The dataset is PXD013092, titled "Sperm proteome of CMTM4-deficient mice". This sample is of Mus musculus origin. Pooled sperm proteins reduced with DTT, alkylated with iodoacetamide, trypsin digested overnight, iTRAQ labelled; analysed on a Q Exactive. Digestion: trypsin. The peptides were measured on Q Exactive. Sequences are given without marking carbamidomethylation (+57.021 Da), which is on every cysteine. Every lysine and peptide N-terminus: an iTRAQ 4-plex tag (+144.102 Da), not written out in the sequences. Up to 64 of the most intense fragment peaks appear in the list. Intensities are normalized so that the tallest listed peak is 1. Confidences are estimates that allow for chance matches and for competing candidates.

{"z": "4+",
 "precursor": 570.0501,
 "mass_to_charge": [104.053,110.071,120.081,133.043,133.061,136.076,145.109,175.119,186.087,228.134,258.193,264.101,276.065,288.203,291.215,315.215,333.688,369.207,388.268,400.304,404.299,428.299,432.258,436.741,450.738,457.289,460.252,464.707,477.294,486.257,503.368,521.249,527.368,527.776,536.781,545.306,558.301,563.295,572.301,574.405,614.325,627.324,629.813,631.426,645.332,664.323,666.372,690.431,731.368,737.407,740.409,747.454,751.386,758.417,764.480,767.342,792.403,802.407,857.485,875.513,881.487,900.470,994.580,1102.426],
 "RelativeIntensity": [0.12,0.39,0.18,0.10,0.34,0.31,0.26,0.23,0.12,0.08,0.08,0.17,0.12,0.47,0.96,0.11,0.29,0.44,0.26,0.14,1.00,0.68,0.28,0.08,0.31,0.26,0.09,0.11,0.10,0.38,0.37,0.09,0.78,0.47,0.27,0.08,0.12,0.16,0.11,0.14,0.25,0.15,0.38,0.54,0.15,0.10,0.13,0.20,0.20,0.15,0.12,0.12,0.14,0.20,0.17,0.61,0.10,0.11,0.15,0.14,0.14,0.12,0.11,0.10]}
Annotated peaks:
mz,ion
291.215,y1
404.299,y2
503.368,y3
574.405,y4
631.426,y5
432.258,b3
666.372,b5
333.688,b5^2
737.407,b6
369.207,b6^2
900.470,b7
450.738,b7^2
486.257,b8^2
536.781,b9^2
572.301,b10^2
629.813,b11^2
767.342,b13^2
645.332,y11-NH3^2
527.776,b9-H2O^2
563.295,b10-H2O^2
228.134,int. GAV
276.065,int. DC
110.071,immonium H
133.043,immonium C(cam)
136.076,immonium Y
145.109,tag ion
Best match: STVPHAYATADCDLGAVLK
Confidence: high
Next best: none in contention
Modified residues: only the fixed ones
Calculated monoisotopic mass: 2276.1715 Da
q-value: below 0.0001
Protein match: Pyruvate dehydrogenase protein X component, mitochondrial (Pdhx, Q8BKZ9)
Protein's organism: Mus musculus
Residues the ladder does not order: S1-V3, P4-H5, C12-D13